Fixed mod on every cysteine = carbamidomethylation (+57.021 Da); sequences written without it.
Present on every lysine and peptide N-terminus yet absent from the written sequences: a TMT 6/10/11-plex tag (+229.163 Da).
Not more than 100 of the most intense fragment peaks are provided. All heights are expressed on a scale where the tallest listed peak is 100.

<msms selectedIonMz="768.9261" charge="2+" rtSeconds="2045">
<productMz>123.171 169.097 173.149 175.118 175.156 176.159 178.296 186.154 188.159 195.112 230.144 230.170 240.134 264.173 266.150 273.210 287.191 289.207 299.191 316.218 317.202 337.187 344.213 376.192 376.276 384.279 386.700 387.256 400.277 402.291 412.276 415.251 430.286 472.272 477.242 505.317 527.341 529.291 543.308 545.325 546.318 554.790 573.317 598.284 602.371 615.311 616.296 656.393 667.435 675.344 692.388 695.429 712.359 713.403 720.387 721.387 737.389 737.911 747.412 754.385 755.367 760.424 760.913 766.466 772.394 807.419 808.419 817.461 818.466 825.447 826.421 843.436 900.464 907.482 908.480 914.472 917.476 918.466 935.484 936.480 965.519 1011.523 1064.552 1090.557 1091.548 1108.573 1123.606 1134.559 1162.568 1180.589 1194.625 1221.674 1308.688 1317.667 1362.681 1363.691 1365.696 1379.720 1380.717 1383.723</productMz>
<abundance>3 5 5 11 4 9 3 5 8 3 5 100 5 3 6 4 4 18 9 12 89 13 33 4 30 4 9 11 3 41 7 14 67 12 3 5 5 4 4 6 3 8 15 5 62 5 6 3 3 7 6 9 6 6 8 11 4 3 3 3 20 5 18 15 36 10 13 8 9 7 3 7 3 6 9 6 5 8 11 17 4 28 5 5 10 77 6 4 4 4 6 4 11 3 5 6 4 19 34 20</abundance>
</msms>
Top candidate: NAGTFSQPEK (99%)
Mods: only the fixed ones | Elemental formula: C62[13C]8H111N15[15N]2O21 | Precursor mass error: +1.8 ppm | Share of listed intensity explained: 29% | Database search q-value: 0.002 | Measured neutral mass: 1535.838 Da
Assignments:
230.170  intact tag
602.371  y3
344.213  b1
376.276  y1
573.317  b4
415.251  b2
472.272  b3
316.218  a1
935.484  b7
387.256  a2
807.419  b6
720.387  b5
817.461  y5
713.403  y4-NH3
545.325  a4
692.388  a5
907.482  a7
505.317  y2
917.476  b7-H2O

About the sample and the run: The study's record names Homo sapiens and Mus musculus. Sample details: method: TMT isobaric labelling, high pH reversed-phase fractionation, nanoLC-MS/MS DDA; fraction: fraction 10. Protein cleavage by trypsin. Precursors were fragmented using HCD.